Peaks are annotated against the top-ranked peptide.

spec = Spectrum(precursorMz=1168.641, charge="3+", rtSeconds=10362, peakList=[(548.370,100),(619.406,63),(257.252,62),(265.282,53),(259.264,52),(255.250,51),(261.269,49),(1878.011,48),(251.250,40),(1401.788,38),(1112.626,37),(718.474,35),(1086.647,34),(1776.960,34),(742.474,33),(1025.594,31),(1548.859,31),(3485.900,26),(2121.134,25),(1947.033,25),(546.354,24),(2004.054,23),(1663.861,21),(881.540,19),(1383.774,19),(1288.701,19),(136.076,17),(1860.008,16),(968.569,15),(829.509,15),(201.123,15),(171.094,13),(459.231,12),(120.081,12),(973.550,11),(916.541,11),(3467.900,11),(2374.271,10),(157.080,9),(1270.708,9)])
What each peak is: 548.370 y_2 +PK(tmtpro), 619.406 y_3 +A, 718.474 y_4 +V, 881.540 y_5 +Y, 968.569 y_6 +S, 1025.594 y_7 +G, 1112.626 y_8 +S, 1383.774 y_11 +GTL, 546.354 b_3 +(tmtpro)-LGA, 742.474 b_5 +PV, 829.509 b_6 +S, 916.541 b_7 +S, 973.550 b_8 +G, 1086.647 b_9 +L, 1288.701 b_11 +SD, 1401.788 b_12 +L, 1548.859 b_13 +F, 1663.861 b_14 +D, 1776.960 b_15 +L, 1878.011 b_16 +T, 2121.134 b_19 +SGV, 1860.008 b_16-H2O, 1947.033 b_17-H2O, 2004.054 b_18-H2O, 2374.271 b_22-H2O, 201.123 int(LS), 120.081 imm. F, 136.076 imm. Y
Peptide: (tmtpro)-LGAPVSSGLSDLFDLTSGVGTLSGSYVAPK(tmtpro) (firm)
Elemental formula: C145[13C]14H257N33[15N]4O50 | Monoisotopic mass: 3502.9056 Da | Share of listed intensity explained: 67% | Cleavages seen: 20 of 29 | Precursor neutral mass: 3502.901 Da | Order not shown by the fragments: L1-A3, P4-V5, S10-D11, S17-V19, G20-L22, P29-K30

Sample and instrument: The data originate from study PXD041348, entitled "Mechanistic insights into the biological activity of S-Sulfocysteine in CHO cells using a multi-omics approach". The sample was taken from Cricetulus griseus. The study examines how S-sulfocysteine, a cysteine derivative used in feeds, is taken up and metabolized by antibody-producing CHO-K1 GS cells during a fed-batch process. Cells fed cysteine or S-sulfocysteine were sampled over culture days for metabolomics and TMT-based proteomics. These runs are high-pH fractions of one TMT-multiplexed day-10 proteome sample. Recorded for this sample: run type: fraction series; strain: CHO-K1 GS; material: cells; extract: tryptic peptides, high pH reversed-phase fraction; fraction: fraction 4. Proteins were subjected to digestion with trypsin. Spectrometer: timsTOF Pro.